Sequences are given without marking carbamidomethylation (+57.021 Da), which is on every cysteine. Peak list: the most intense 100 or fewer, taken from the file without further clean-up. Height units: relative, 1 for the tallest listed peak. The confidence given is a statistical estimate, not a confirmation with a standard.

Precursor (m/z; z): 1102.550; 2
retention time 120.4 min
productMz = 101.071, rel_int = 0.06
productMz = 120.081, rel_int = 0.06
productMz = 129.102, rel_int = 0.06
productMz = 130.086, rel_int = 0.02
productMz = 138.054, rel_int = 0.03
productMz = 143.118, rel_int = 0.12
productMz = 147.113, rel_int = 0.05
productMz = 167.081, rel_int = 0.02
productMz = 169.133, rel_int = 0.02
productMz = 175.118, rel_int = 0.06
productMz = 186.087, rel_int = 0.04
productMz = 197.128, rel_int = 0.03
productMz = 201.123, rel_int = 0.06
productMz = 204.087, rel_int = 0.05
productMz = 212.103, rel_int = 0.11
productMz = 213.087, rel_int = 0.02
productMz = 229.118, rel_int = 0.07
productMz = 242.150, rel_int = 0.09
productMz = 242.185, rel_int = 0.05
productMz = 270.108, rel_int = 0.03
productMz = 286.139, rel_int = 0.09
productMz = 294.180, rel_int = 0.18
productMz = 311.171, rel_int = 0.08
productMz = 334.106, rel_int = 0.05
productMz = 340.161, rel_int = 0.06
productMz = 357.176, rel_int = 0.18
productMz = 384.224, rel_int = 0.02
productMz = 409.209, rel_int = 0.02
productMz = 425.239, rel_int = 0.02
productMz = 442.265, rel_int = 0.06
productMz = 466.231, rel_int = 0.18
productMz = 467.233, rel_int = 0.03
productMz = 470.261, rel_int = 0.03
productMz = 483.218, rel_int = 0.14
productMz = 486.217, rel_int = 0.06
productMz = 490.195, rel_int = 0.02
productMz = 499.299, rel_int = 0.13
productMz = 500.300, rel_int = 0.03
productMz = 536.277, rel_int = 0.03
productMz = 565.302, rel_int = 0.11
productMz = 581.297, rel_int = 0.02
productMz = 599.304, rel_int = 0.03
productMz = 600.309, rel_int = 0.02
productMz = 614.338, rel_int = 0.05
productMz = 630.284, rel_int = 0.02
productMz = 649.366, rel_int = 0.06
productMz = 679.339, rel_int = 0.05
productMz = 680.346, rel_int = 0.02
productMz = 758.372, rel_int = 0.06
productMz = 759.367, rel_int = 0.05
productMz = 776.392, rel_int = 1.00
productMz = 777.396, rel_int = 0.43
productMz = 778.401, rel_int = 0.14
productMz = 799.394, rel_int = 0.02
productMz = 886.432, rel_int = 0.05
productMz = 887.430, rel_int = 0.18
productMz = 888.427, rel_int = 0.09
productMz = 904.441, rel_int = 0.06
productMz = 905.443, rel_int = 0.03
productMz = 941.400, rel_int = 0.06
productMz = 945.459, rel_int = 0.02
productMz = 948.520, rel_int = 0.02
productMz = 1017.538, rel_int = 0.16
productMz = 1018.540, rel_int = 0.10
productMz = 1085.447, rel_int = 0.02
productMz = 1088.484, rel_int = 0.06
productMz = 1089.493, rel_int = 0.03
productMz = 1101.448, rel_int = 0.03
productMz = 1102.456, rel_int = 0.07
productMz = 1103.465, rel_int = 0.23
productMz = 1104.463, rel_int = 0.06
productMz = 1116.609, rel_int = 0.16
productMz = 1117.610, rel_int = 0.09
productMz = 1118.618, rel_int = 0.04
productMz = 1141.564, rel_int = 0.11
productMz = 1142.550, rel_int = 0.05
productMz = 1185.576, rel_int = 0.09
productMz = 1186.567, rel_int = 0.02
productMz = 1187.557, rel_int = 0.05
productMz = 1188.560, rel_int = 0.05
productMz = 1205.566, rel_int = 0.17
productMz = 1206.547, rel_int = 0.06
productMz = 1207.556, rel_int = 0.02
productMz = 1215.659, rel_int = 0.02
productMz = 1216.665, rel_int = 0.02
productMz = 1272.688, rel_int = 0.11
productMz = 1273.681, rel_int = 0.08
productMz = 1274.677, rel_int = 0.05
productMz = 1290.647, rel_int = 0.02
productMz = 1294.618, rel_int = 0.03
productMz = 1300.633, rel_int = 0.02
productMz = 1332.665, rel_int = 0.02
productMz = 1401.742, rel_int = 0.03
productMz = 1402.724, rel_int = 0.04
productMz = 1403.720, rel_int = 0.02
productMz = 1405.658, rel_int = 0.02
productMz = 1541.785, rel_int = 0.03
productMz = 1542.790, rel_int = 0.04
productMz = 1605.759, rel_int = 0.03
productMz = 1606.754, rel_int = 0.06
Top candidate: AGLDLEGM[Oxidation]EGVVLQPNVGDFK (99%)
PTMs: oxidation on M8
Share of listed intensity explained: 69%
Bonds covered: 17 of 20
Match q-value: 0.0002
Source protein: Ferredoxin thioredoxin reductase alpha chain domain-containing protein (D9Q98_006055, A0A9D4TX09)
Taxon: Chlorella vulgaris
Residues the ladder does not order: A1-L3, G7-M8
Identified fragments:
a2 101.071
imm. F 120.081
y1-H2O 129.102
y1-NH3 130.086
y1 147.113
int LD-CO 201.123
int PN 212.103
int LD 229.118
b3 242.150
int GLD 286.139
y2 294.180
int PNV 311.171
int EGM[Oxidation] 334.106
int QPN 340.161
b4 357.176
y3 409.209
a5 442.265
y4 466.231
y4 M+1 467.233
b5 470.261
int PNVGD 483.218
y5 565.302
b6-H2O 581.297
b6 599.304
int PNVGDF 630.284
y6 679.339
y6 M+1 680.346
y7-H2O 758.372
y7 776.392
y7 M+1 777.396
y7 M+2 778.401
y8-H2O 886.432
y8-NH3 887.430
y8-NH3 M+1 888.427
y8 904.441
y8 M+1 905.443
y9 1017.538
y9 M+1 1018.540
b11 1088.484
b11 M+1 1089.493
y10 1116.609
y10 M+1 1117.610
y10 M+2 1118.618
b12 1187.557
b12 M+1 1188.560
y11 1215.659
y11 M+1 1216.665
y12 1272.688
y12 M+1 1273.681
y12 M+2 1274.677
b13 1300.633
y13 1401.742
y15-CH4SO 1541.785
y15-CH4SO M+1 1542.790

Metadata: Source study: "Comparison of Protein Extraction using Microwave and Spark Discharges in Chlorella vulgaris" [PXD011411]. Sample organism: Chlorella vulgaris. Sample conditions: material: whole cells; treatment: spark discharge; extract: pellet; time: directly processed. Protease used: trypsin. Spectra were recorded on Q Exactive using HCD fragmentation.